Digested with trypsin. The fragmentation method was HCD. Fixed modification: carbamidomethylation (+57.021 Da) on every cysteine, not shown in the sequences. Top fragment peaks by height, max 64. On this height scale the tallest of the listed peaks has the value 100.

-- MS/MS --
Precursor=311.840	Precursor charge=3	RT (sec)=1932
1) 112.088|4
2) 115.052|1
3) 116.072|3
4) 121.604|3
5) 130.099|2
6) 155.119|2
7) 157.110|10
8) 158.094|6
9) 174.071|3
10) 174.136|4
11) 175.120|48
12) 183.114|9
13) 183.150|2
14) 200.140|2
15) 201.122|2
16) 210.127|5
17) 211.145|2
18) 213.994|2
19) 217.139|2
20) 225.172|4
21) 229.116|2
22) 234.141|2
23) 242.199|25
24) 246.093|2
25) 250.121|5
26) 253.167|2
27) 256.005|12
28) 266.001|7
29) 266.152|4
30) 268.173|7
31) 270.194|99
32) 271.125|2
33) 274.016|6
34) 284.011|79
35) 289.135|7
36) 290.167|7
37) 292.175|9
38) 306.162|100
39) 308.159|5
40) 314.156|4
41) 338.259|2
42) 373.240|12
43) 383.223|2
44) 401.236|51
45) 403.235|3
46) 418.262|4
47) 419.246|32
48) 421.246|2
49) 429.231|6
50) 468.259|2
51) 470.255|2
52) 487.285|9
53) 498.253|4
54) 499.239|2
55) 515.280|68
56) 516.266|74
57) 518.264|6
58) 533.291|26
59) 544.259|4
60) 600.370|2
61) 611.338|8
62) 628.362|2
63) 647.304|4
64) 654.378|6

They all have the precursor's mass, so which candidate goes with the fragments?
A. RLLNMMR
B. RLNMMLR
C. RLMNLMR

(C)
Compare the matched b and y ions: 4 for A, 5 for B and 10 for C.

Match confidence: 90%
Interpreted peaks: y1 = 175.120, y2 = 306.162, y3 = 419.246, y3^2 = 210.127, y4 = 533.291, b2 = 270.194, b3 = 401.236, b3^2 = 201.122, b4 = 515.280, b5 = 628.362, y1-18 = 157.110, y1-17 = 158.094, y2-17 = 289.135, y4-17 = 516.266, y5-17 = 647.304, b2-17 = 253.167, b3-18 = 383.223, b4-17 = 498.253, b5-17 = 611.338, a2 = 242.199, a3 = 373.240, a4 = 487.285, a5 = 600.370, internal MN = 246.093, imm(R-17) = 112.088